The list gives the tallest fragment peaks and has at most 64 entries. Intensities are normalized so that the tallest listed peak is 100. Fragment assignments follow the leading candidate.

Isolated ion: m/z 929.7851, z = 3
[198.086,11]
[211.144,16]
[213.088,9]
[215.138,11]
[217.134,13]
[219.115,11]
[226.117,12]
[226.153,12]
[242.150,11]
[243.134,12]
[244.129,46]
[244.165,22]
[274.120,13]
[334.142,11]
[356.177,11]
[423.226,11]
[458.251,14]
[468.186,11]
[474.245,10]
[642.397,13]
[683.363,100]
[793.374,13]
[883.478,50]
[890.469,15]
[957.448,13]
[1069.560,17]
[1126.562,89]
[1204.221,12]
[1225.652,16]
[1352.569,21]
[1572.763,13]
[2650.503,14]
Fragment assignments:
| m/z | ion |
|---|---|
| 458.251 | y(3) |
| 683.363 | y(5) |
| 883.478 | y(7) |
| 1069.560 | y(8) |
| 1225.652 | y(10) |
| 219.115 | b(2) |
| 334.142 | b(3) |
| 1352.569 | b(12) |
| 211.144 | internal PI |
| 213.088 | internal DP |
| 226.117 | internal PQ |
| 274.120 | internal WS |
Proposed peptides:
- FADTPIYNDEADPLVGWSLPQPWR, fairly high
Molecular formula: C130H183N31O38 | Calculated mass: 2786.3340 Da | Intensity explained: 44% | Backbone bonds with an ion: 8 of 23 | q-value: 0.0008 | From protein: Alpha-L-iduronidase (IDUA, P35475) | Residues: 290-313 | Species: Homo sapiens

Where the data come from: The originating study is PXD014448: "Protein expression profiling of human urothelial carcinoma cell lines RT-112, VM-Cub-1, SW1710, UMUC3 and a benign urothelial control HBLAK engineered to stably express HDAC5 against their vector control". The biological source of the sample is Homo sapiens. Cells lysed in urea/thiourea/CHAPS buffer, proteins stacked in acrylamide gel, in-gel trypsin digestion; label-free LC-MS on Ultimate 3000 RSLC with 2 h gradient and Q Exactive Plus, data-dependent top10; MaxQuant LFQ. Recorded for this sample: strain: HBLAK; material: cultured cells; genotype: empty vector control; health: benign urothelial; medium: CnT-Prime epithelial culture medium. Digest: trypsin. Spectra were acquired by HCD fragmentation.